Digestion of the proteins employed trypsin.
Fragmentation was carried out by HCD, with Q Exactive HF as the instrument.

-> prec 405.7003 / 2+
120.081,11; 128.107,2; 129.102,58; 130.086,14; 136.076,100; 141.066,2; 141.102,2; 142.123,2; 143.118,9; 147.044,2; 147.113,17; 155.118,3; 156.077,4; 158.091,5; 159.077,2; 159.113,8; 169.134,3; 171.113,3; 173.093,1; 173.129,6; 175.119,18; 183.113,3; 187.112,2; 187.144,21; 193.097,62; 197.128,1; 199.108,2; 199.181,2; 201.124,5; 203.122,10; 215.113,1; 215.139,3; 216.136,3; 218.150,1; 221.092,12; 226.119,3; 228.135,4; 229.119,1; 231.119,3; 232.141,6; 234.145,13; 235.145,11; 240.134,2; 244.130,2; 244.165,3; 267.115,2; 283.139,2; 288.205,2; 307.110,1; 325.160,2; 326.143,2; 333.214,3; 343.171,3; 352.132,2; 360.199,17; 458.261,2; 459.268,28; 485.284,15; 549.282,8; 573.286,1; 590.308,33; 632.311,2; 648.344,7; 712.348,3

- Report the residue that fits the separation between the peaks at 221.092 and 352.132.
  The match is methionine (M): gap 131.040, residue mass 131.040.

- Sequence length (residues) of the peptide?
  7 amino acid residues.

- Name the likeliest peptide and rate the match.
  GYMVQGR, near certain

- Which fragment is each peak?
  imm(Y) at 136.076, y1-NH3 at 158.091, y1 at 175.119, a2 at 193.097, y2-NH3 at 215.113, b2 at 221.092, int(VQ) at 228.135, y2 at 232.141, y3-NH3 at 343.171, b3 at 352.132, y3 at 360.199, y4 at 459.268, y5-NH3 at 573.286, y5 at 590.308